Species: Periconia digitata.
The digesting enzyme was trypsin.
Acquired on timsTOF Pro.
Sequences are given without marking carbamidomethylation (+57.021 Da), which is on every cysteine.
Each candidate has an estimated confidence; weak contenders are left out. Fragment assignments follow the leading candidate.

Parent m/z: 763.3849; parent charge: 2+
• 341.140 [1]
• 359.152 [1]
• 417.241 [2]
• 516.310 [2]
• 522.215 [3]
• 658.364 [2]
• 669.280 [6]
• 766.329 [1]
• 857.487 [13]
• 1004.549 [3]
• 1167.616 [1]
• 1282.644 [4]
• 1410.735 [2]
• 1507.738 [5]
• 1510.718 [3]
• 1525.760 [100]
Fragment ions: [(341.140, "b3-H2O"), (359.152, "b3"), (417.241, "y4"), (516.310, "y5"), (522.215, "b4"), (669.280, "b5"), (766.329, "b6"), (857.487, "y8"), (1004.549, "y9"), (1167.616, "y10"), (1282.644, "y11"), (1410.735, "y12"), (1525.760, "precursor")]
Ranking:
#1 DKDYFPMIVVGNK (confidence 99%)
Elemental formula: C70H108N16O20S | Theoretical neutral mass: 1524.7647 Da | Error: -6.2 ppm | Intensity explained: 94% | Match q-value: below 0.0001 | Organism: Periconia digitata | Order not fixed by the main ion series: M7-I8, V10-K13